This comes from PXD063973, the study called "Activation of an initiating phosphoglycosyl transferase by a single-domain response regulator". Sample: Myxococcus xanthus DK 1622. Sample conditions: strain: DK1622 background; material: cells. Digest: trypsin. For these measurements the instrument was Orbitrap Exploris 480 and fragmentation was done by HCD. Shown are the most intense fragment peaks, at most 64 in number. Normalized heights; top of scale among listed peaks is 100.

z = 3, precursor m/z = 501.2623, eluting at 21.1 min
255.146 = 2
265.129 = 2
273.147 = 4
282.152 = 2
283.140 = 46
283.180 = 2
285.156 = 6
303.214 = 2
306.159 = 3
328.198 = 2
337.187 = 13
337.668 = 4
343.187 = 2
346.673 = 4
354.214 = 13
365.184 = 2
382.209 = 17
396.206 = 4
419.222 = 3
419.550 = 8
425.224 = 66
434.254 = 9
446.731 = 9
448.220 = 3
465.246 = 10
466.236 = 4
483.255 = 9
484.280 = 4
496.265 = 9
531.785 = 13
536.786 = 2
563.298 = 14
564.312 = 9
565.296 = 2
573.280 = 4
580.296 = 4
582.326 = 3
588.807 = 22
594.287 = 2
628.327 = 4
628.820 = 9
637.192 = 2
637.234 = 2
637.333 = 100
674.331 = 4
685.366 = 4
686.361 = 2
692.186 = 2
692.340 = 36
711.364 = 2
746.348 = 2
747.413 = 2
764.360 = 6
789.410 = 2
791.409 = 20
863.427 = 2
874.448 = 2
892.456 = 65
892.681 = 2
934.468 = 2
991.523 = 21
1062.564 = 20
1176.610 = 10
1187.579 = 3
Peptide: DLPNAVTVEEMRK [high]
Explained intensity: 82%
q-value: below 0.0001
Protein match: Mutual gliding-motility protein MglA (mglA, Q1DB04)
Location: 144-156
Organism: Myxococcus xanthus
Order taken from the database: D1-L2, R12-K13
Marked peaks:
  273.15 y4-H2O 2+
  282.15 y4 2+
  283.14 internal PNA
  285.16 internal NAV
  303.21 y2
  337.67 y5-H2O 2+
  346.67 y5 2+
  382.21 internal PNAV
  396.21 y6 2+
  425.22 y11 3+
  434.25 y3
  446.73 y7 2+
  483.26 internal PNAVT
  496.27 y8 2+
  531.79 y9 2+
  563.30 y4
  580.30 y10-NH3 2+
  582.33 internal PNAVTV
  588.81 y10 2+
  628.33 y11-H2O 2+
  628.82 y11-NH3 2+
  637.33 y11 2+
  674.33 y5-H2O
  685.37 y12-NH3 2+
  692.34 y5
  711.36 b7
  791.41 y6
  874.45 y7-H2O
  892.46 y7
  991.52 y8
  1062.56 y9
  1176.61 y10